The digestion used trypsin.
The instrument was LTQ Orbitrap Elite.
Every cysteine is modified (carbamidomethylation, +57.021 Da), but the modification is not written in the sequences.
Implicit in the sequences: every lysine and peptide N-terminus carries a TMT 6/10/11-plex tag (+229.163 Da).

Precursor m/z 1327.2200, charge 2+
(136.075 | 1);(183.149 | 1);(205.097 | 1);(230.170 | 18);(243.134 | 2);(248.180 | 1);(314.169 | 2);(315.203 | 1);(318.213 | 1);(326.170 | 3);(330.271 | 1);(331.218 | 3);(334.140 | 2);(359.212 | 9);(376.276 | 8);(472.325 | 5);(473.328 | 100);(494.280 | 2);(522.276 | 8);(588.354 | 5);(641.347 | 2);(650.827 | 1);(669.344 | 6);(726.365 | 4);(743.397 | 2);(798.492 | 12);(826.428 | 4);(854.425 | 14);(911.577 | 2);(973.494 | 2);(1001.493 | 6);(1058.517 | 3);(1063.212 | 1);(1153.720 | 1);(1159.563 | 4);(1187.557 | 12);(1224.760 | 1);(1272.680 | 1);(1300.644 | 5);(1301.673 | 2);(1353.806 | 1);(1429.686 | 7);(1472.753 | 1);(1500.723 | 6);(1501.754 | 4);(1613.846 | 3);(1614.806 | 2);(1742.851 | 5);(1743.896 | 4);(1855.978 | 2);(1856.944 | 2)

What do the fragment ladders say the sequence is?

Precursor at m/z 1327.2200 and 2+, hence neutral mass 2652.425 Da.

The y-ion series, read from the C-terminus, with a start of 19.018 (water plus a proton):
y1 376.276: +357.258 = K(+229.16)
y2 473.328: +97.052 = P
y3 588.354: +115.026 = D
y5 798.492: +210.138 = possibly L/I + P
y6 911.577: +113.085 = L/I
Difference between MH+ and the last y ion: 1741.86 = an unread stretch

With a proton (1.007) as the starting point, the b ladder from the N-terminus reads:
b1 359.212: +358.205 = E with the terminal +229.16
b2 522.276: +163.064 = Y
b3 669.344: +147.068 = F
b4 726.365: +57.021 = G
b5 854.425: +128.060 = Q
b6 1001.493: +147.068 = F
b7 1058.517: +57.024 = G
b8 1187.557: +129.040 = E
b9 1300.644: +113.087 = L/I
b10 1429.686: +129.042 = E
b11 1500.723: +71.037 = A
b13 1742.851: +242.128 = possibly E + L/I

What the steps support is EYFGQFGELEA<gap 242.128>L<gap 210.138>DPK; they leave the rest open. L is written for L/I.

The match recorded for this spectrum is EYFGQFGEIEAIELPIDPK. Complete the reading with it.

IE accounts for the 242.128 gap (calc. 242.127).
PI accounts for the 210.138 gap (calc. 210.137).
The peptide's calculated mass is 2652.409 Da.

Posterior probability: 0.99
Annotation: 136.075 (imm Y) | 205.097 (int FG) | 230.170 (whole tag) | 243.134 (int EI) | 314.169 (int IEA) | 326.170 (int PID) | 331.218 (a1) | 334.140 (int FGE) | 359.212 (b1) | 376.276 (y1) | 473.328 (y2) | 494.280 (a2) | 522.276 (b2) | 588.354 (y3) | 641.347 (a3) | 669.344 (b3) | 726.365 (b4) | 798.492 (y5) | 826.428 (a5) | 854.425 (b5) | 911.577 (y6) | 973.494 (a6) | 1001.493 (b6) | 1058.517 (b7) | 1159.563 (a8) | 1187.557 (b8) | 1300.644 (b9) | 1429.686 (b10) | 1500.723 (b11) | 1742.851 (b13)